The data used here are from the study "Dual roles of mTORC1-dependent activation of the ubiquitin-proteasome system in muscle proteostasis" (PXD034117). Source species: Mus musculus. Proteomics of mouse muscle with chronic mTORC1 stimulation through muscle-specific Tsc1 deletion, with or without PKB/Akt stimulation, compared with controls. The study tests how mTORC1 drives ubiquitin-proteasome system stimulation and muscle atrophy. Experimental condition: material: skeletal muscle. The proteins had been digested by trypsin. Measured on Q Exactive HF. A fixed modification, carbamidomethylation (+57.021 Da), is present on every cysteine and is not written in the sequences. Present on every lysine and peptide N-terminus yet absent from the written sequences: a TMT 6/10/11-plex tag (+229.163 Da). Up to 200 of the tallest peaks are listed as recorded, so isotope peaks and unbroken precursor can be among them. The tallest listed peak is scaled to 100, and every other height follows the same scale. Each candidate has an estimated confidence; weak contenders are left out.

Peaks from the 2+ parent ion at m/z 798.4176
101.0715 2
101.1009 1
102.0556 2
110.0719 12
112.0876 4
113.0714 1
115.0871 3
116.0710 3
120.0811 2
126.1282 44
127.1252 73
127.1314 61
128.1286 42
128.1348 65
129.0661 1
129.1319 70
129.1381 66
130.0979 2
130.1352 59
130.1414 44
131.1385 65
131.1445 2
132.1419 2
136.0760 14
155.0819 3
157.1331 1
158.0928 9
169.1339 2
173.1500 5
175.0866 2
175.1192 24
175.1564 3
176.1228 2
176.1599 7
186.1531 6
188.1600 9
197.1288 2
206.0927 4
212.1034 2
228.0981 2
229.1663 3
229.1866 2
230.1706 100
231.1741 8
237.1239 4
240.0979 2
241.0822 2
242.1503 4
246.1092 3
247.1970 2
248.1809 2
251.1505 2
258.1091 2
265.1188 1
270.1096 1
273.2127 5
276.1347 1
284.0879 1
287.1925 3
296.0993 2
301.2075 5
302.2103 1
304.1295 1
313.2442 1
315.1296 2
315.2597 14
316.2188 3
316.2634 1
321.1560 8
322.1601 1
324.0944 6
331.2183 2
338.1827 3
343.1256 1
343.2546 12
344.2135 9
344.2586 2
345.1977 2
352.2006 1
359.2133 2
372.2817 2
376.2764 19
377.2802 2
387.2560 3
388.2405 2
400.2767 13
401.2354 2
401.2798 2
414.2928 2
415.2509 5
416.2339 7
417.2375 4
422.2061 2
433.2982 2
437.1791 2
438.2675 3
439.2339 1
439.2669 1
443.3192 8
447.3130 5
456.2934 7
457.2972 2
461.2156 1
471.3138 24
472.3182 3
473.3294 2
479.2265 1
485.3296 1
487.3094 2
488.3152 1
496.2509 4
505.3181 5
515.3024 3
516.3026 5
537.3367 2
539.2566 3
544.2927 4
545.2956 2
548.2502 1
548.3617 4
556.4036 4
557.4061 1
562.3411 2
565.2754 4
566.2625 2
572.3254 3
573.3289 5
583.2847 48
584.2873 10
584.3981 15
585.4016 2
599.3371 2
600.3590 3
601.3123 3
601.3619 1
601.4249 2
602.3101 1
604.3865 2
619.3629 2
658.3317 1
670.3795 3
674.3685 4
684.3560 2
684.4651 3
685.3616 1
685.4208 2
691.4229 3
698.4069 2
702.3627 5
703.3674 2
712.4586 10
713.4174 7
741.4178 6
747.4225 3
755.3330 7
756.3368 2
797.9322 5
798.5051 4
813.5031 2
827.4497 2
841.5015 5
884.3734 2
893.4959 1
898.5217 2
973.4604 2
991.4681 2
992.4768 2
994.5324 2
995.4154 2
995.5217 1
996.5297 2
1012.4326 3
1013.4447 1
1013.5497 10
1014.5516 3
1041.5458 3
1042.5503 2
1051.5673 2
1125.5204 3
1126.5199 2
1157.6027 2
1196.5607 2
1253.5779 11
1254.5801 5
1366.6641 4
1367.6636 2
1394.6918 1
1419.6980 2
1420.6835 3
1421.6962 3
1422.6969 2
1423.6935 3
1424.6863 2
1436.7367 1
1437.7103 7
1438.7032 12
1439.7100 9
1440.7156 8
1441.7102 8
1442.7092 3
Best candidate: LGALQEGDSGTYR
Certainty: secure
Calculated monoisotopic mass: 1594.8154 Da | Precursor error: +3.3 ppm | Backbone bonds with an ion: 12 of 12
What each peak is:
* 175.1192 = y(1) +R
* 338.1827 = y(2) +Y
* 439.2339 = y(3) +T
* 496.2509 = y(4) +G
* 583.2847 = y(5) +S
* 755.3330 = y(7) +GD
* 884.3734 = y(8) +E
* 1012.4326 = y(9) +Q
* 1125.5204 = y(10) +L
* 1196.5607 = y(11) +A
* 1253.5779 = y(12) +G
* 343.2546 = b(1) +L
* 400.2767 = b(2) +G
* 471.3138 = b(3) +A
* 584.3981 = b(4) +L
* 712.4586 = b(5) +Q
* 841.5015 = b(6) +E
* 898.5217 = b(7) +G
* 1013.5497 = b(8) +D
* 1157.6027 = b(10) +SG
* 158.0928 = y(1)-NH3
* 321.1560 = y(2)-NH3
* 422.2061 = y(3)-NH3
* 479.2265 = y(4)-NH3
* 565.2754 = y(5)-H2O
* 566.2625 = y(5)-NH3
* 995.4154 = y(9)-NH3
* 996.5297 = b(8)-NH3
* 315.2597 = a(1)
* 372.2817 = a(2)
* 443.3192 = a(3)
* 556.4036 = a(4)
* 684.4651 = a(5)
* 813.5031 = a(6)
* 228.0981 = internal SGT-H2O
* 242.1503 = internal GAL
* 246.1092 = internal SGT
* 315.1296 = internal QEG
* 101.0715 = Imm-Q
* 102.0556 = Imm-E
* 112.0876 = Imm-R-NH3
* 136.0760 = Imm-Y
* 230.1706 = tag ion
* 126.1282 = tag reporter
* 127.1252 = tag reporter
* 127.1314 = tag reporter
* 128.1286 = tag reporter
* 128.1348 = tag reporter
* 129.1319 = tag reporter
* 129.1381 = tag reporter
* 130.1352 = tag reporter
* 130.1414 = tag reporter
* 131.1385 = tag reporter
* 131.1445 = tag reporter
* 132.1419 = tag reporter iso1
* 176.1228 = y(1) iso1
* 231.1741 = tag ion iso1
* 316.2634 = a(1) iso1
* 322.1601 = y(2)-NH3 iso1
* 344.2586 = b(1) iso1
* 401.2798 = b(2) iso1
* 472.3182 = b(3) iso1
* 557.4061 = a(4) iso1
* 584.2873 = y(5) iso1
* 585.4016 = b(4) iso1
* 756.3368 = y(7) iso1
* 1013.4447 = y(9) iso1
* 1014.5516 = b(8) iso1
* 1126.5199 = y(10) iso1
* 1254.5801 = y(12) iso1